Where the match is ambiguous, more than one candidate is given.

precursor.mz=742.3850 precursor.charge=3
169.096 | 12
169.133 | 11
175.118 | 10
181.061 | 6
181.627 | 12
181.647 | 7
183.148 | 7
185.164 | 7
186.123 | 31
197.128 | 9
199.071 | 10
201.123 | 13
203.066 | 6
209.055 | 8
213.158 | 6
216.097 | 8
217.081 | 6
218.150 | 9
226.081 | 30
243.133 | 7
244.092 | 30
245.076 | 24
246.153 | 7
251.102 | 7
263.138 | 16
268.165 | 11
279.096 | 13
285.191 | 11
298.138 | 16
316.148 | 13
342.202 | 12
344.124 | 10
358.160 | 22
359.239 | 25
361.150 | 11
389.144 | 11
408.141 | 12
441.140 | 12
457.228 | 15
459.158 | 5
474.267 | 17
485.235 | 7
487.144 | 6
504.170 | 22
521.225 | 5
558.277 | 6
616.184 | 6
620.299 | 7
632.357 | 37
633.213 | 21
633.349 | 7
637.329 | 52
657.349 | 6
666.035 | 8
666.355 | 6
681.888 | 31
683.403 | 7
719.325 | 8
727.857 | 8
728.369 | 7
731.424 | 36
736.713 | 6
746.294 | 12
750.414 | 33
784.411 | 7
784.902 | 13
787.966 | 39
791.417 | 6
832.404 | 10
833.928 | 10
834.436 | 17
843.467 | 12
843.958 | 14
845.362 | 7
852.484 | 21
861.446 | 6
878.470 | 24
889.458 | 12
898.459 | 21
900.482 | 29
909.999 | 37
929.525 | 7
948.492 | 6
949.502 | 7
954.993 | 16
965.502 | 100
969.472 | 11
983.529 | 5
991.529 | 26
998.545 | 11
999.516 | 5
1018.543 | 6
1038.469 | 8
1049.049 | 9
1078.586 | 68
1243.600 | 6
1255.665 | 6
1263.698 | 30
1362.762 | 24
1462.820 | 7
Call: ENYDELVVK(cam)ISQLYDIAR, probability 0.90
Modifications: carbamidomethylation on K9
Molecular formula: C99H157N25O33
Mass error: -2.0 ppm
Share of listed intensity explained: 62%
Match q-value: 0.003
Protein match: Vacuolar transporter chaperone complex subunit 4 (VTC4, P47075)
Position in protein: 158-175
Observed mass: 2224.133 Da
Order taken from the database: E1-N2
Peak labels: 965.502: y_8+, 1078.586: y_9+, 637.329: y_5+, 787.966: y_13++, 909.999: y_15++, 632.357: y_10++, 731.424: y_12++, 750.414: y_6+, 681.888: y_11++, 226.081: b_2-H2O+, 244.092: b_2+, 1263.698: y_10+, 991.529: y_16++, 359.239: y_3+, 878.470: y_7+, 245.076: internal-DE, 1362.762: y_11+, 504.170: b_4-H2O+, 358.160: internal-DEL, 633.213: b_5-H2O+, 852.484: y_14++, 474.267: y_4+, 457.228: internal-DELV, 279.096: internal-YD, 201.123: internal-IS, 408.141: internal-YDE, 746.294: b_6-H2O+, 342.202: internal-ELV, 285.191: internal-VK(cam), 389.144: b_3-H2O+, 175.118: y_1+, 216.097: a_2+, 246.153: y_2+, 845.362: b_7-H2O+, 620.299: y_5-NH3+, 243.133: internal-EL, 185.164: internal-LV-CO, 251.102: internal-YD-CO, 736.713: p-NH3+++, 213.158: internal-LV, 861.446: y_7-NH3+, 217.081: internal-DE-CO, 521.225: internal-YDEL

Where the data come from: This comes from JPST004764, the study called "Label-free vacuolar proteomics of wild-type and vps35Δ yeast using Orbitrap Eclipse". Sample: Saccharomyces cerevisiae. The study asks which proteins, especially retromer cargoes, accumulate in the vacuole when the retromer subunit Vps35 is missing. Vacuoles were isolated from wild-type and vps35 deletion budding yeast grown to stationary phase and compared by label-free proteomics. Experimental condition: strain: BY4741; material: isolated vacuoles; genotype: vps35 deletion; time: stationary phase. Protein cleavage by trypsin. Which instrument and fragmentation? Orbitrap Eclipse and HCD.